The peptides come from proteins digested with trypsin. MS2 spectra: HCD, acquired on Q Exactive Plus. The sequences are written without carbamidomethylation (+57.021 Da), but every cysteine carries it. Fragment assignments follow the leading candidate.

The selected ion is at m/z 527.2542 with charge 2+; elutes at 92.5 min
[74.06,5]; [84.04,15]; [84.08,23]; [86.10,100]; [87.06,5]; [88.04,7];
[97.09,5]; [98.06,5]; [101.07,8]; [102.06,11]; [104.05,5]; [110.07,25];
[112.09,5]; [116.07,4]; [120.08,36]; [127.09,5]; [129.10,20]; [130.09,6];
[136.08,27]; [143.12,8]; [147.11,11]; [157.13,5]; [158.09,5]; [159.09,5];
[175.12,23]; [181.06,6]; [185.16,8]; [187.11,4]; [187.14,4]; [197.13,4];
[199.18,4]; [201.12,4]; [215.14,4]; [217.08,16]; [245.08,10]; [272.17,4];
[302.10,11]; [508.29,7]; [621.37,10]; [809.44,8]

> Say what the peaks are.
y1 (175.12) | y4 (508.29) | y5 (621.37) | y7 (809.44) | b2 (245.08) | b3 (302.10) | y1-NH3 (158.09) | a1 (88.04) | a2 (217.08) | imm(E-H2O) (84.04) | imm(L/I) (86.10) | imm(E) (102.06) | imm(M) (104.05) | imm(R-NH3) (112.09) | imm(Y) (136.08)

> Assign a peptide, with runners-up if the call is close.
#1 DEGMLAYVR	confident

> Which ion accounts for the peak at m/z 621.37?
m/z 621.37: y5, the last 5 residues (LAYVR), charge 1+.

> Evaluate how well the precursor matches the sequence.
The calculated value is m/z 527.2553, and the resulting error is -2.1 ppm.

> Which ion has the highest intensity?
Identity of m/z 86.10: imm(L/I) - the immonium ion of leucine or isoleucine.